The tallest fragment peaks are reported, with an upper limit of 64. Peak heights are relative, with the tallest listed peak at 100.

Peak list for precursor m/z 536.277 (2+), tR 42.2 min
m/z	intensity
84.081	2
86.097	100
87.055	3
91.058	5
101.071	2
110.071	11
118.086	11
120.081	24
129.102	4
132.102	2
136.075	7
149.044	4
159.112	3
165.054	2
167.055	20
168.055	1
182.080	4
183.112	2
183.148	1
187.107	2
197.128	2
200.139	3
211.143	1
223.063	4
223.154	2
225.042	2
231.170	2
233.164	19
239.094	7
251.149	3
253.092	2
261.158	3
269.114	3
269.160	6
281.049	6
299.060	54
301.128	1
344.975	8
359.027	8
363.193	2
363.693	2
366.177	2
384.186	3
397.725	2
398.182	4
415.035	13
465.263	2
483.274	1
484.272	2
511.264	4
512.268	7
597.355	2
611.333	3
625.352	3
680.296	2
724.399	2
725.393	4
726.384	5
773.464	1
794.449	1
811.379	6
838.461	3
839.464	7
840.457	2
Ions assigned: 132.10 is y1, 269.16 is y2, 384.19 is y3, 261.16 is b2, 251.15 is y2-H2O, 366.18 is y3-H2O, 233.16 is a2, 253.09 is DH internal, 86.10 is L/I immonium, 101.07 is Q immonium, 110.07 is H immonium, 120.08 is F immonium
Proposed peptide: FIADQLDHL
Match confidence: high
Modified residues: none; Organism: Homo sapiens; Neutral mass: 1070.539 Da

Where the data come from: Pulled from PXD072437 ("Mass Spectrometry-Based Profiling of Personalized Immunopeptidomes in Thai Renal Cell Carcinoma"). The origin of the sample is Homo sapiens. The sample: material: kidney tumour tissue; clinical group: renal cell carcinoma; extract: HLA class I immunopeptides (W6/32 immunoprecipitation); fraction: 5. The samples were not digested with a protease. The instrument in this experiment was Q Exactive HF.